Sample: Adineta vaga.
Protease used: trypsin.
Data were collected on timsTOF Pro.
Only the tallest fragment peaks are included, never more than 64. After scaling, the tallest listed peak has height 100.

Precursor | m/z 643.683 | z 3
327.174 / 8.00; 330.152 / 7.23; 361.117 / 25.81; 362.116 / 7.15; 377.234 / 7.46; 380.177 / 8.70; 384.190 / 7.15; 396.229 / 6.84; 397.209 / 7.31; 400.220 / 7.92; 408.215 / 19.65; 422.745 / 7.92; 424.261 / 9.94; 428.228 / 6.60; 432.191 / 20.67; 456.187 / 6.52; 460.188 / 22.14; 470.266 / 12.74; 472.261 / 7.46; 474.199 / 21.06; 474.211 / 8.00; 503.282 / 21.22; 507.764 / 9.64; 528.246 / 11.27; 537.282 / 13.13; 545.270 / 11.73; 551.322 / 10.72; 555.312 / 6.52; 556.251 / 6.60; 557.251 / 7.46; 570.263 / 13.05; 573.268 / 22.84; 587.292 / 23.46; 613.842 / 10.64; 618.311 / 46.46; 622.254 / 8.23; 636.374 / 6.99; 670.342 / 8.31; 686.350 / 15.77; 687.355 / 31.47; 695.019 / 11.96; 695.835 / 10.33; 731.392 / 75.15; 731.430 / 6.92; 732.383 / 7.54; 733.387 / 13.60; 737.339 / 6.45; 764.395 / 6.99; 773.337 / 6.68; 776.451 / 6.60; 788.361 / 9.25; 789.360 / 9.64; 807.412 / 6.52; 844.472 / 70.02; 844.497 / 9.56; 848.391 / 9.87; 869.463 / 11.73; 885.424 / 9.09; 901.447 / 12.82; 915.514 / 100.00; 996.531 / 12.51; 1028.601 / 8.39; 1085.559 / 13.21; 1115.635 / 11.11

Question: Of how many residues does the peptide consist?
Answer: Residue count: 17.

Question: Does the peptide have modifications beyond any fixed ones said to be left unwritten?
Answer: No, none to report.

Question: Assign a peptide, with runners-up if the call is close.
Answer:
#1 VDNMIIQSIALLDQLDK [0.99]

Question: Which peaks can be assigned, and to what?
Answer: 361.117 [int DNM], 400.220 [int QSIA], 422.745 [y_7^2+], 432.191 [a_4], 460.188 [b_4], 472.261 [int NMII], 474.199 [int DNMI], 503.282 [y_4], 556.251 [b_5-NH3], 573.268 [b_5], 613.842 [y_11-NH3^2+], 618.311 [y_5], 686.350 [b_6], 731.392 [y_6], 844.472 [y_7], 901.447 [b_8], 915.514 [y_8], 996.531 [b_9-H2O], 1028.601 [y_9], 1085.559 [b_10], 1115.635 [y_10]

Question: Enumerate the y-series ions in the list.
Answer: y4, y5, y6, y7, y8, y9 and y10.